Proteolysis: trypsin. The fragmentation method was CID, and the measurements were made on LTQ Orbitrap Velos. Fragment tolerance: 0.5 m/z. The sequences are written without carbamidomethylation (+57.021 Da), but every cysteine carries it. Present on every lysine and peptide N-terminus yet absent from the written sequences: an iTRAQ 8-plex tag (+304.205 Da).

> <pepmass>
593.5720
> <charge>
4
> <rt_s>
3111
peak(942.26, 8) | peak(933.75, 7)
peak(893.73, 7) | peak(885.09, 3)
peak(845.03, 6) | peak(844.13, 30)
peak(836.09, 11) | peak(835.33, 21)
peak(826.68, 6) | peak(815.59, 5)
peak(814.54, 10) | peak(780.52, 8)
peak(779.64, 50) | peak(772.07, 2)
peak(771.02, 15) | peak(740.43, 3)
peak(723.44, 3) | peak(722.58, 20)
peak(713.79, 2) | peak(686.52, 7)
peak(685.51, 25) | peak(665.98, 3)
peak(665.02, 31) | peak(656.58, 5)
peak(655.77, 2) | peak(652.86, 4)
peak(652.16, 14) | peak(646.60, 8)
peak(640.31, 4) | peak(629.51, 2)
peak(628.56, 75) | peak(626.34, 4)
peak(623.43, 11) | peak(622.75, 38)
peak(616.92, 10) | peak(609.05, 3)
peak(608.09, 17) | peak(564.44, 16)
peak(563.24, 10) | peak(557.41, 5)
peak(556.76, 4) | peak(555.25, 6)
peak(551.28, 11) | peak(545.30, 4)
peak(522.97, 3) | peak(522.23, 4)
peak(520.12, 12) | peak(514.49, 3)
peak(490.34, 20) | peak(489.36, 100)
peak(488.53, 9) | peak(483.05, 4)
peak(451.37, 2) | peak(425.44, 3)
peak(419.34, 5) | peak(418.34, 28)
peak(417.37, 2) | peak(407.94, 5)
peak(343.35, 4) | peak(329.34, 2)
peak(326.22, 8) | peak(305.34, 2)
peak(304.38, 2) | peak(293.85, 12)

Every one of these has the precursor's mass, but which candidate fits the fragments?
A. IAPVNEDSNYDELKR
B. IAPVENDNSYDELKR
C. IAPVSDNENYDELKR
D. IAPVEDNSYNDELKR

Choice B (IAPVENDNSYDELKR). Matches (b and y ions) = 15 for A, 19 for B, 14 for C and 16 for D.

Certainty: firm, 99%
Fragment assignments: 293.85 b3^2+ | 418.34 b1 | 419.34 b1 iso1 | 489.36 b2 | 490.34 b2 iso1 | 520.12 y10^3+ | 563.24 y11^3+ | 564.44 y6^2+ | 608.09 y7^2+ | 622.75 b9^2+ | 628.56 y13^3+ | 652.16 y14^3+ | 665.02 y8^2+ | 685.51 b4 | 686.52 b4 iso1 | 722.58 y9^2+ | 779.64 y10^2+ | 814.54 b5 | 815.59 b5 iso1 | 844.13 y11^2+ | 893.73 y12^2+ | 942.26 y13^2+